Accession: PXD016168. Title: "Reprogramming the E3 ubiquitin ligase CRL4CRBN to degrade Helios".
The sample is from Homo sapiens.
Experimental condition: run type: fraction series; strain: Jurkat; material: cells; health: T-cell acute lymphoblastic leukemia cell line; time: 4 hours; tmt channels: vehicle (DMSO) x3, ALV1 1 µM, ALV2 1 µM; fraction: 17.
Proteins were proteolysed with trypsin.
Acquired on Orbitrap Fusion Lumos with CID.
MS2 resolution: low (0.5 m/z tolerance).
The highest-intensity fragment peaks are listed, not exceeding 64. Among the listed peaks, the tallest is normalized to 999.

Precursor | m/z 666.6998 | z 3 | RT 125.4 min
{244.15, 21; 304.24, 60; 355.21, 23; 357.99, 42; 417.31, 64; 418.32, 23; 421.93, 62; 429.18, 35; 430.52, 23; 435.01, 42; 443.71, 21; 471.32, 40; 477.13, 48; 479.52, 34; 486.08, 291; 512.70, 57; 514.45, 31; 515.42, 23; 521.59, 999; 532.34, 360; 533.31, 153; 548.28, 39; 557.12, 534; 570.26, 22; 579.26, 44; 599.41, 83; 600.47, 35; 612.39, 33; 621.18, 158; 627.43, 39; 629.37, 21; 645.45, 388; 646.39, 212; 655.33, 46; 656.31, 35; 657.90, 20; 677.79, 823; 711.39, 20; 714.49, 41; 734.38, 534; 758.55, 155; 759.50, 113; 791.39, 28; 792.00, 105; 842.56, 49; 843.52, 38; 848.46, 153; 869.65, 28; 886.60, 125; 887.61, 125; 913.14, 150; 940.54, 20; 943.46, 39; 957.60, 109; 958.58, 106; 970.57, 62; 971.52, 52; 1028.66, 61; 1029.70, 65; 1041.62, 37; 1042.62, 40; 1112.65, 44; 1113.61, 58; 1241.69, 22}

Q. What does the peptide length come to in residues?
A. It has 15 residues.

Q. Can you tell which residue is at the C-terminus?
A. Arginine (R).

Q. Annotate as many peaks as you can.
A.
y_2 +ER: 304.24
y_3 +L: 417.31
y_4 +D: 532.34
y_5 +L: 645.45
y_6 +I: 758.55
y_7 +Q: 886.60
y_8 +A: 957.60
y_8^2: 479.52
y_9 +A: 1028.66
b_2 +(tmt)-QL: 471.32
b_3 +Q: 599.41
b_4 +D: 714.49
b_5 +Q: 842.56
b_6 +Q: 970.57
b_6^2: 486.08
b_7 +A: 1041.62
b_7^2: 521.59
b_8 +A: 1112.65
b_8^2: 557.12
b_9^2 +Q: 621.18
b_10^2 +I: 677.79
b_11^2 +L: 734.38
b_13^2 +DL: 848.46
y_5-H2O: 627.43
y_8-NH3: 940.54
y_3 isotope: 418.32
y_4 isotope: 533.31
b_3 isotope: 600.47
y_5 isotope: 646.39

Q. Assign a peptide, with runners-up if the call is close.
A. (tmt)-QLQDQQAAQILDLER - confident, 99%

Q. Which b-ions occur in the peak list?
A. b2, b3, b4, b5, b6, b7, b8, b9, b10, b11 and b13.

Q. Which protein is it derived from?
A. Pericentrin (PCNT, O95613), residues 798 to 812.

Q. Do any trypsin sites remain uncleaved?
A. No missed sites.

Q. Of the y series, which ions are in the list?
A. y2, y3, y4, y5, y6, y7, y8 and y9.